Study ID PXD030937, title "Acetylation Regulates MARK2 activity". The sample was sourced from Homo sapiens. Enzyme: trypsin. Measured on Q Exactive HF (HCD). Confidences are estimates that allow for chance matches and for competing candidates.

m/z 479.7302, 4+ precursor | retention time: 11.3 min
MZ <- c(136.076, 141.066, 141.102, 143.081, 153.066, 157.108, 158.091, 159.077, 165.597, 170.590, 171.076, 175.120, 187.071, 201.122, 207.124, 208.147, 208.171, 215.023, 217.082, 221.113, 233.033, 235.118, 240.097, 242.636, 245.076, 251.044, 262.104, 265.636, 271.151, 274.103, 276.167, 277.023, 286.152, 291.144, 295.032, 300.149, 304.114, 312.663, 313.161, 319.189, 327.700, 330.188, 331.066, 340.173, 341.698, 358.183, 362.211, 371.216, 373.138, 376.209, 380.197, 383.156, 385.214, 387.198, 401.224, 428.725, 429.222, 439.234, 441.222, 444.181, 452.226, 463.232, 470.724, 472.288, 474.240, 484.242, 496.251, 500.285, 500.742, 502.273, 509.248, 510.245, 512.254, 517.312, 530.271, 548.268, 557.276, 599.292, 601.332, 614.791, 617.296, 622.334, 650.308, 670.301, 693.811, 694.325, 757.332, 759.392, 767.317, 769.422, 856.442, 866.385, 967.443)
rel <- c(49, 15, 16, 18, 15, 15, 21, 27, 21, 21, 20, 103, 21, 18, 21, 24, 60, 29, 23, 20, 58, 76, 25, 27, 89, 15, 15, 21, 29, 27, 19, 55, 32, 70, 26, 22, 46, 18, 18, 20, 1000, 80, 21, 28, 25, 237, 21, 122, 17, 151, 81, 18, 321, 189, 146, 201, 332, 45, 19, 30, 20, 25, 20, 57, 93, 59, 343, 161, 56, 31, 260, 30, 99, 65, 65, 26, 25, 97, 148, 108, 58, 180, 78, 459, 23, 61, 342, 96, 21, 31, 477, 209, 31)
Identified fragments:
- 856.442: y7
- 429.222: b4
- 509.248: y4
- 358.183: b3
- 428.725: y7 2+
- 622.334: y5
- 401.224: a4
- 614.791: y10 2+
- 175.120: y1
- 512.254: b5-H2O
- 599.292: b6-H2O
- 759.392: y6
- 380.197: y6 2+
- 330.188: a3
- 650.308: y11 2+
- 530.271: b5
- 484.242: y8-NH3 2+
- 617.296: b6
- 136.076: imm Y
- 286.152: y7 3+
- 502.273: a5
- 271.151: b2
- 340.173: b3-H2O
- 274.103: internal SAD
- 548.268: y9-H2O 2+
- 557.276: y9 2+
- 693.811: y12 2+
- 300.149: b6-H2O 2+
- 158.091: y1-NH3
- 265.636: b5 2+
- 170.590: b3-H2O 2+
- 452.226: y3
- 373.138: internal DEQ
- 157.108: y1-H2O
Putative peptide: RNSATSADEQPHIGNYR
Confidence: secure
Modified residues: none
Monoisotopic mass: 1914.8933 Da
Backbone bonds with an ion: 13 of 16
Cleavage: one end was not made by the enzyme
Residues the ladder does not order: R1-N2, E9-Q10, N15-Y16